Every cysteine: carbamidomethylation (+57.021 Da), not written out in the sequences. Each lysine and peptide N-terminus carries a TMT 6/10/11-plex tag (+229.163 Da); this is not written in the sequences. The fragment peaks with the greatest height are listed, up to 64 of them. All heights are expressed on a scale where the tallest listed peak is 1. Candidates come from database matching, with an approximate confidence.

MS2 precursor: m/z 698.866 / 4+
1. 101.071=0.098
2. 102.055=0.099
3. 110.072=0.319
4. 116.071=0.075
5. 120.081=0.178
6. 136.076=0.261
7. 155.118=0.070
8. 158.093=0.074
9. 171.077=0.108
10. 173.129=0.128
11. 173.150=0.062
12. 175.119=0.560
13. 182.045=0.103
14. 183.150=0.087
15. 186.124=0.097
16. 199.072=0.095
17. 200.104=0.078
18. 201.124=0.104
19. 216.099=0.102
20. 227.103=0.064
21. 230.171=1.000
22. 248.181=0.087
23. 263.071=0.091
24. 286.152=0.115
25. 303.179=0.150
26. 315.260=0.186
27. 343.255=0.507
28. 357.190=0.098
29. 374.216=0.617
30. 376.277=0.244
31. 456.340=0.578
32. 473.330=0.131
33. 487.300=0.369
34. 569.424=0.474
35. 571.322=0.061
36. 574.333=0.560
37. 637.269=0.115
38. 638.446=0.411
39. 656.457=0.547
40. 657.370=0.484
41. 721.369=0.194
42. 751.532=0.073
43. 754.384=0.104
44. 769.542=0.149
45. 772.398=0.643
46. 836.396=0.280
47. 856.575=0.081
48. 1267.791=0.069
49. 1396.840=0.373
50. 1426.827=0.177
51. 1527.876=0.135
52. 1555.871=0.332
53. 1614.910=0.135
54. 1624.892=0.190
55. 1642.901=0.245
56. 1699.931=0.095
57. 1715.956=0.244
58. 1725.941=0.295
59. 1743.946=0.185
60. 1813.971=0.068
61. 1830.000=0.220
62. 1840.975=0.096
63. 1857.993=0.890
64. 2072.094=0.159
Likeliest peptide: LLISLSQGNRDESTNVDM(ox)SLAQR [99%]
Modified residues: oxidation on M18; Theoretical neutral mass: 2791.4337 Da; Backbone bonds with an ion: 18 of 22; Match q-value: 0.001; Source protein: Annexin A11 (ANXA11, P50995); Protein positions: 337-359; Order not fixed by the main ion series: Q7-D11
Fragment assignments: 175.119 (y1) | 303.179 (y2) | 374.216 (y3) | 487.300 (y4) | 574.333 (y5) | 721.369 (y6) | 836.396 (y7) | 343.255 (b1) | 456.340 (b2) | 569.424 (b3) | 656.457 (b4) | 769.542 (b5) | 856.575 (b6) | 1426.827 (b11) | 1555.871 (b12) | 1642.901 (b13) | 1743.946 (b14) | 1857.993 (b15) | 2072.094 (b17) | 158.093 (y1-NH3) | 286.152 (y2-NH3) | 357.190 (y3-NH3) | 657.370 (y6-CH4SO) | 772.398 (y7-CH4SO) | 638.446 (b4-H2O) | 751.532 (b5-H2O) | 1624.892 (b13-H2O) | 1725.941 (b14-H2O) | 1840.975 (b15-NH3) | 315.260 (a1) | 1527.876 (a12) | 1614.910 (a13) | 1715.956 (a14) | 1830.000 (a15) | 173.129 (int(IS-CO)) | 200.104 (int(AQ)) | 201.124 (int(IS)) | 216.099 (int(SQ)) | 263.071 (int(DM(ox))) | 101.071 (imm(Q)) | 102.055 (imm(E)) | 230.171 (whole tag)

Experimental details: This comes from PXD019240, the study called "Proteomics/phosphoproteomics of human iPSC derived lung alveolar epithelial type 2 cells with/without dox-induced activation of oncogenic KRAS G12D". The sample under study is from Homo sapiens. Recorded for this sample: strain: iPSC line with NKX2-1 GFP and SFTPC tdTomato reporters; material: iPSC-derived alveolar epithelial type 2 cells; genotype: doxycycline-inducible KRAS G12D in AAVS1; extract: whole proteome; tmt mix: doxycycline vs vehicle. The protease here was trypsin. Instrument used: Q Exactive HF-X. Fragment m/z values are singly charged equivalents where a charge could be assigned, and as recorded otherwise.